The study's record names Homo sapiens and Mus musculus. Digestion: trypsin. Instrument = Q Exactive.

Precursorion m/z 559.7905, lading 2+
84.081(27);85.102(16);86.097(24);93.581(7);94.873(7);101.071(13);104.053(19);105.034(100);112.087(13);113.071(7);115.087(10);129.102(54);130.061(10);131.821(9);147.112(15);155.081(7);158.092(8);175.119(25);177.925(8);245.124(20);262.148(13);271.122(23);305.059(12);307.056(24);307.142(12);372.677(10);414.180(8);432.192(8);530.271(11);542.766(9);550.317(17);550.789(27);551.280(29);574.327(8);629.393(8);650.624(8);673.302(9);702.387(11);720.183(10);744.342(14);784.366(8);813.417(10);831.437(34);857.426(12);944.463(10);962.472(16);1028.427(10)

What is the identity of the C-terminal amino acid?
Arginine (R).

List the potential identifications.
MREQQALSR
Estimated probability: 99%

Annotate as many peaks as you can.
86.097 = Imm-L/I | 101.071 = Imm-Q | 104.053 = Imm-M | 112.087 = Imm-R-NH3 | 158.092 = y1-NH3 | 175.119 = y1 | 245.124 = y2-NH3 | 262.148 = y2 | 271.122 = b2-NH3 | 372.677 = b6 2+ | 550.789 = parent-H2O 2+ | 551.280 = parent-NH3 2+ | 574.327 = y5 | 673.302 = b5 | 702.387 = y6 | 744.342 = b6 | 813.417 = y7-H2O | 831.437 = y7 | 857.426 = b7 | 944.463 = b8

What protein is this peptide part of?
Procollagen galactosyltransferase 1 (COLGALT1, Q8NBJ5, Homo sapiens), residues 594 to 602; number of other genes with the same peptide: 1.

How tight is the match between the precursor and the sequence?
The calculated m/z equals 559.7904; accordingly, the error equals +0.2 ppm.

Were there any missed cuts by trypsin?
The chain stayed uncut after R2, which makes 1.

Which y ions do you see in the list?
y1, y2, y5, y6 and y7.